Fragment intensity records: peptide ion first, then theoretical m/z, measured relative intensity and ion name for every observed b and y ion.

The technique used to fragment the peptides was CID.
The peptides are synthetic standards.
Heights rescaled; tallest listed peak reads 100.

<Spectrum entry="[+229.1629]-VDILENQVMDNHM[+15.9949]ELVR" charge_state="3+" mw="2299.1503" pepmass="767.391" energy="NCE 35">
<m_z>387.271 400.708 444.266 457.729 515.243 516.314 557.350 580.763 630.297 663.349 670.434 751.348 799.476 800.408 819.411 913.519 914.451 928.953 957.450 1013.992 1029.478 1041.578 1063.527 1140.646 1160.519 1259.587 1271.687 1386.714 1387.646</m_z>
<i>20 13 33 27 7 33 53 20 13 20 100 20 87 47 20 27 27 20 40 33 27 47 73 27 60 20 7 13 13</i>
<ion>"y3" "y6^2" "b2" "y7^2" "y8^2" "y4" "b3" "y9^2" "y10^2" "y5" "b4" "y12^2" "b5" "y6" "b12^2" "b6" "y7" "y15^2" "b14^2" "b15^2" "y8" "b7" "b16^2" "b8" "y9" "y10" "b9" "b10" "y11"</ion>
</Spectrum>

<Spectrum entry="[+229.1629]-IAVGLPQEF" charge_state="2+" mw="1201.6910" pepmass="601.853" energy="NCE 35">
<m_z>295.129 343.254 414.291 513.360 520.240 570.381 683.465 690.346 789.414 860.451 908.577 1037.619</m_z>
<i>2 2 3 6 79 3 100 5 3 2 8 3</i>
<ion>"y2" "b1" "b2" "b3" "y4" "b4" "b5" "y6" "y7" "y8" "b7" "b8"</ion>
</Spectrum>

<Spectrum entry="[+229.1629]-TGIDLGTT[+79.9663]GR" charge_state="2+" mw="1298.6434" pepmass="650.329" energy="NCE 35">
<m_z>232.140 331.218 388.239 400.171 501.323 514.202 571.224 616.350 684.308 729.434 786.456 799.335 887.504 912.419 969.440 1125.539</m_z>
<i>20 3 1 3 5 2 10 100 37 8 5 2 4 2 3 3</i>
<ion>"y2" "b1" "b2" "y7^2" "b3" "y4" "y5" "b4" "y6" "b5" "b6" "y7" "b7" "y8" "y9" "b9"</ion>
</Spectrum>

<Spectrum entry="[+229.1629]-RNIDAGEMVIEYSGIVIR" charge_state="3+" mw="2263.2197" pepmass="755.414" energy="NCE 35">
<m_z>250.681 288.203 364.716 386.271 387.271 400.235 404.240 428.746 493.267 500.314 525.303 557.377 558.787 574.837 608.321 613.398 640.358 644.409 664.863 704.879 728.425 729.385 733.390 768.908 799.462 807.472 810.916 826.422 854.432 856.484 882.964 936.515 939.985 985.526 989.019 1045.561 1049.599 1116.567 1148.667 1215.635 1279.708 1328.719 1457.762 1536.809</m_z>
<i>1 3 26 2 6 2 1 4 44 4 2 18 74 3 100 3 5 29 31 20 25 79 82 2 3 48 21 2 19 3 10 54 14 9 9 12 49 12 10 11 6 2 1 6</i>
<ion>"y4^2" "y2" "b4^2" "b1" "y3" "b5^2" "y7^2" "b6^2" "b7^2" "b2" "y9^2" "y5" "b8^2" "y10^2" "b9^2" "b3" "y11^2" "y6" "b10^2" "y12^2" "b4" "b11^2" "y13^2" "y14^2" "b5" "y7" "b12^2" "y15^2" "b13^2" "b6" "y16^2" "y8" "y17^2" "b7" "b16^2" "b17^2" "y9" "b8" "y10" "b9" "y11" "b10" "b11" "y14"</ion>
</Spectrum>

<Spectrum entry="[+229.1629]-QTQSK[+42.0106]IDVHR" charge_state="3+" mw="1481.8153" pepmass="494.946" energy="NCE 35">
<m_z>156.593 175.119 206.127 263.640 312.178 320.182 358.229 405.235 411.246 422.740 448.751 459.276 479.282 512.780 526.273 536.795 563.304 586.330 587.335 639.357 654.859 674.367 809.463 844.473 896.495 957.557 1072.584</m_z>
<i>1 16 6 8 18 19 6 26 27 9 13 18 22 1 100 4 3 6 66 67 3 48 7 21 8 2 2</i>
<ion>"y2^2" "y1" "y3^2" "y4^2" "y2" "y5^2" "b1" "y6^2" "y3" "b5^2" "y7^2" "b2" "b6^2" "y8^2" "y4" "b7^2" "y9^2" "b8^2" "b3" "y5" "b9^2" "b4" "y6" "b5" "y7" "b6" "b7"</ion>
</Spectrum>

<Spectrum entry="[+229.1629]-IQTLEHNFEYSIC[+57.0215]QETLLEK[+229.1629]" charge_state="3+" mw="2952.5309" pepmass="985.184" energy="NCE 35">
<m_z>343.254 376.276 416.771 471.313 476.277 481.292 505.318 533.298 545.321 572.361 606.832 618.402 625.337 681.879 685.445 725.395 731.486 752.885 796.401 806.926 814.487 832.534 852.943 871.448 932.959 944.982 951.546 961.577 996.988 1002.003 1065.589 1070.533 1089.635 1112.033 1135.054 1168.575 1191.596 1212.657 1225.117 1242.120 1249.666 1289.638 1306.149 1341.700 1362.750 1449.782 1504.763 1612.845 1704.879 1741.888</m_z>
<i>15 100 18 10 10 2 52 22 8 12 15 75 12 10 20 22 60 48 38 15 35 50 15 43 48 58 43 60 25 10 10 12 35 25 8 65 15 25 98 22 50 15 18 20 22 20 10 10 12 10</i>
<ion>"b1" "y1" "y5^2" "b2" "b6^2" "y6^2" "y2" "b7^2" "y7^2" "b3" "b8^2" "y3" "y8^2" "y9^2" "b4" "y10^2" "y4" "b10^2" "b11^2" "y11^2" "b5" "y5" "b12^2" "y12^2" "b13^2" "y13^2" "b6" "y6" "b14^2" "y14^2" "b7" "y15^2" "y7" "b16^2" "y16^2" "b17^2" "y17^2" "b8" "b18^2" "y18^2" "y8" "b19^2" "y19^2" "b9" "y9" "y10" "b10" "y11" "b12" "y12"</ion>
</Spectrum>

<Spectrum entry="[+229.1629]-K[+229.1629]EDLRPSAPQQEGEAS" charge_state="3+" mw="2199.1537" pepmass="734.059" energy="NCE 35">
<m_z>358.739 416.252 642.887 678.406 790.962 831.498 845.364 854.991 919.512 948.023 1012.544 1048.063 1100.683 1369.671</m_z>
<i>7 100 3 43 47 20 10 53 67 30 83 7 7 17</i>
<ion>"b2^2" "b3^2" "b7^2" "b8^2" "b10^2" "b3" "y8" "b11^2" "b12^2" "b13^2" "b14^2" "b15^2" "b5" "y13"</ion>
</Spectrum>

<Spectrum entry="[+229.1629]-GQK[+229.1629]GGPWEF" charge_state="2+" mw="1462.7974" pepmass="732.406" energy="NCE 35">
<m_z>287.192 415.250 443.779 492.306 578.261 585.345 649.867 772.508 829.530 886.551 1049.562 1169.683 1177.620</m_z>
<i>2 7 12 5 3 39 100 5 4 10 5 2 1</i>
<ion>"b1" "b2" "b5^2" "b6^2" "y4" "b7^2" "b8^2" "b3" "b4" "b5" "y7" "b7" "y8"</ion>
</Spectrum>

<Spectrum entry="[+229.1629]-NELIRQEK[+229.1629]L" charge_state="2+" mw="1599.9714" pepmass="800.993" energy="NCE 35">
<m_z>344.213 473.256 489.360 508.327 556.817 564.869 586.340 618.402 629.390 699.424 735.446 746.461 855.525 902.562 983.584 1015.646 1112.626 1128.730 1257.773</m_z>
<i>11 26 45 4 15 21 19 9 9 17 100 28 15 15 6 9 43 19 6</i>
<ion>"b1" "b2" "y2" "y6^2" "b7^2" "y7^2" "b3" "y3" "y8^2" "b4" "b8^2" "y4" "b5" "y5" "b6" "y6" "b7" "y7" "y8"</ion>
</Spectrum>

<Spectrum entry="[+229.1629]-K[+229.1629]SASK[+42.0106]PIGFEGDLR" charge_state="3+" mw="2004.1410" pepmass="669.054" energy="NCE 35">
<m_z>288.203 373.252 416.768 460.251 502.264 550.347 587.428 606.889 635.400 708.934 709.867 736.362 745.497 773.456 793.384 801.966 832.529 859.480 906.468 916.022 1002.635 1003.521</m_z>
<i>27 2 2 2 25 2 2 15 6 6 2 1 1 9 6 1 2 100 1 3 8 15</i>
<ion>"y2" "b3^2" "b4^2" "y4" "y9^2" "b6^2" "b1" "b7^2" "b8^2" "b9^2" "y13^2" "y6" "b3" "b10^2" "y7" "b11^2" "b4" "b12^2" "y8" "b13^2" "b5" "y9"</ion>
</Spectrum>

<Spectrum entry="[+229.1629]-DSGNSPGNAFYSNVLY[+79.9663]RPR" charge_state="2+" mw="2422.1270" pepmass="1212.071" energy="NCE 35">
<m_z>345.197 428.273 432.229 489.251 603.294 624.300 671.302 690.326 733.353 784.387 787.378 790.375 818.885 844.400 867.412 883.455 910.928 958.443 967.949 996.460 997.498 1029.480 1039.976 1076.489 1084.530 1125.015 1176.548 1247.593 1339.612 1394.662 1426.644 1465.699 1540.687 1579.742 1636.763 1639.755 1733.816 1752.839 1820.848 1934.891 1991.912 1995.869</m_z>
<i>52 12 22 17 75 9 27 94 7 48 39 6 19 44 24 35 11 66 12 32 58 50 67 36 97 100 68 50 28 31 10 21 28 7 57 20 40 9 9 3 2 5</i>
<ion>"b1" "y3" "b2" "b3" "b4" "y9^2" "y4" "b5" "y11^2" "y5" "b6" "y12^2" "y13^2" "b7" "y14^2" "y6" "y15^2" "b8" "y16^2" "y17^2" "y7" "b9" "y18^2" "b17^2" "y8" "b18^2" "b10" "y9" "b11" "y10" "b12" "y11" "b13" "y12" "y13" "b14" "y14" "b15" "y15" "y16" "y17" "b16"</ion>
</Spectrum>

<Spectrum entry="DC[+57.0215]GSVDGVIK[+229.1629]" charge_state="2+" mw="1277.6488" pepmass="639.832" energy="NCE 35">
<m_z>276.065 333.086 376.276 420.118 430.276 473.792 489.360 502.303 519.187 582.318 588.428 634.214 645.450 691.235 760.477 790.304 859.545 903.388 946.577 1003.599</m_z>
<i>4 2 62 5 2 3 100 4 13 7 28 3 12 60 43 45 9 37 4 9</i>
<ion>"b2" "b3" "y1" "b4" "y6^2" "y7^2" "y2" "y8^2" "b5" "y9^2" "y3" "b6" "y4" "b7" "y5" "b8" "y6" "b9" "y7" "y8"</ion>
</Spectrum>

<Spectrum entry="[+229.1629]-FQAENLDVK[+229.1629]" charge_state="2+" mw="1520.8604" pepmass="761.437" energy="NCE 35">
<m_z>376.276 377.239 475.344 505.297 573.322 576.334 590.371 703.455 705.377 817.498 819.420 932.504 946.541 1017.578 1047.531 1145.636 1146.599</m_z>
<i>19 17 100 14 2 15 17 5 19 14 12 15 11 19 99 10 17</i>
<ion>"y1" "b1" "y2" "b2" "y8^2" "b3" "y3" "y4" "b4" "y5" "b5" "b6" "y6" "y7" "b7" "y8" "b8"</ion>
</Spectrum>

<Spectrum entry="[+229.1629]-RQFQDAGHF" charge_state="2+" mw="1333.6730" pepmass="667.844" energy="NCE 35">
<m_z>273.619 303.145 360.167 386.271 395.232 431.204 452.746 475.212 488.264 514.330 516.775 546.231 585.304 661.398 789.457 821.358 904.484 949.416 975.521 1032.542</m_z>
<i>2 13 5 5 4 35 46 3 7 4 11 7 100 2 8 4 75 2 8 23</i>
<ion>"y5^2" "y2" "y3" "b1" "b4^2" "y4" "b5^2" "y8^2" "b6^2" "b2" "b7^2" "y5" "b8^2" "b3" "b4" "y7" "b5" "y8" "b6" "b7"</ion>
</Spectrum>